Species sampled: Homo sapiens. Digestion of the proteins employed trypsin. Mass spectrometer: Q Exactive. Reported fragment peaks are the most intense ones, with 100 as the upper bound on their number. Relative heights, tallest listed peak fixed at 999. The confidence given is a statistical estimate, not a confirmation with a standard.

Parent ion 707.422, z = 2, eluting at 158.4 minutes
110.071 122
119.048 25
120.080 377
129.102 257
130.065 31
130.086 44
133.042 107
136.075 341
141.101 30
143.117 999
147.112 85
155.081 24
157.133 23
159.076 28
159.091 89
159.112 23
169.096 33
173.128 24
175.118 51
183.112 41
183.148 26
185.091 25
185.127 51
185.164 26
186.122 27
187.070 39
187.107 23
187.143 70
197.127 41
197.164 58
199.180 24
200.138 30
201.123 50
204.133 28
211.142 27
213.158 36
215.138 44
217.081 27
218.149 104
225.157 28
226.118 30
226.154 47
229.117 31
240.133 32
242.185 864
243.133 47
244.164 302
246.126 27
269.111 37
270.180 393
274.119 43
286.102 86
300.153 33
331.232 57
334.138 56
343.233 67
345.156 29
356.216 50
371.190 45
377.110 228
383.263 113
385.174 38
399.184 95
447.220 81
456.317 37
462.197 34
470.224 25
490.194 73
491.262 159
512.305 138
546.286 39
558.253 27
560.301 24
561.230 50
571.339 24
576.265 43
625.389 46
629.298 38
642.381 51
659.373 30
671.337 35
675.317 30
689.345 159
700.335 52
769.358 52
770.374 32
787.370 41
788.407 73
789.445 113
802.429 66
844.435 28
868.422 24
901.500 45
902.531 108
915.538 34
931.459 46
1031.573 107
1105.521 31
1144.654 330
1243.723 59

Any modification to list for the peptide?
Yes, it is modified: carbamidomethylation on the N-terminus.

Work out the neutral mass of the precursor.
The calculation (m/z − 1.00728) × 2 returns 1412.829 Da.

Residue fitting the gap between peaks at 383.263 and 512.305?
Gap of 129.042 observed, consistent with residue mass 129.043 for glutamate (E).

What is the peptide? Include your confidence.
[+57.0215]-IVLELFADIVPK
Confidence in the match: very likely, 85%
Could also be: another sequence or form - long shot, 15%

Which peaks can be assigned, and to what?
[(120.080, "F immonium"), (129.102, "y1-H2O"), (130.086, "y1-NH3"), (143.117, "a1"), (147.112, "y1"), (159.076, "internal-AD-CO"), (185.164, "internal-VL-CO"), (187.070, "internal-AD"), (197.127, "internal-VP"), (201.123, "internal-DI-CO"), (213.158, "internal-VL"), (215.138, "internal-LE-CO"), (226.154, "y2-H2O"), (229.117, "internal-DI"), (242.185, "a2"), (243.133, "internal-LE"), (244.164, "y2"), (270.180, "b2"), (300.153, "internal-ADI"), (334.138, "internal-FAD"), (343.233, "y3"), (356.216, "internal-LEL"), (383.263, "b3"), (447.220, "internal-LFAD"), (456.317, "y4"), (512.305, "b4"), (571.339, "y5"), (625.389, "b5"), (642.381, "y6"), (789.445, "y7"), (902.531, "y8"), (1031.573, "y9"), (1144.654, "y10"), (1243.723, "y11")]